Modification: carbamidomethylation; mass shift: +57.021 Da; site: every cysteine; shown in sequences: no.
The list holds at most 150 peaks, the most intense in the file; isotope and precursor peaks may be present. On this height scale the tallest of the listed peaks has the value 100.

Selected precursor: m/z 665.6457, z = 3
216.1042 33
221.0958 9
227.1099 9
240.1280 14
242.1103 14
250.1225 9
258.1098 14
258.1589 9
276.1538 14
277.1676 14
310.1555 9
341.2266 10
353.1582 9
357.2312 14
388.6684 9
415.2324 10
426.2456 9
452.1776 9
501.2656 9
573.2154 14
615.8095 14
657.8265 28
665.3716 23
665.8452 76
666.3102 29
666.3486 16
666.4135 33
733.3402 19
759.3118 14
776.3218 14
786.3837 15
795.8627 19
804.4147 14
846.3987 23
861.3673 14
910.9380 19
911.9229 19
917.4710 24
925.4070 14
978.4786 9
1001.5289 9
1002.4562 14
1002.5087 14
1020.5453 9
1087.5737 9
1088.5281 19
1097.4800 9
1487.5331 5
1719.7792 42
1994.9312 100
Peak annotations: y2 (276.1538), b6 (733.3402), b14++ (795.8627), b7 (846.3987), b9 (1002.5087), b15 (1719.7792), precursor (1994.9312)
Sequence: AQFDRDLVGRDEMGEEK (0.90)
Mods: none; Cleavages seen: 5 of 16; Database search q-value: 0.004; Residues whose order the peaks leave open: A1-D6, V8-G9, R10-G14, E16-K17

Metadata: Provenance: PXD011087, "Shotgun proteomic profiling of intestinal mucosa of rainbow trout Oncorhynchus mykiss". Species sampled: Oncorhynchus mykiss. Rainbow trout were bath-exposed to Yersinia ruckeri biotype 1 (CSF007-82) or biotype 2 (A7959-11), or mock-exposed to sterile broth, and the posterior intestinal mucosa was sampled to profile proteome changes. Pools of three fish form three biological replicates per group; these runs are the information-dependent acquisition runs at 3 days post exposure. Proteolysis was carried out with trypsin. Tandem mass spectra were obtained on TripleTOF 5600.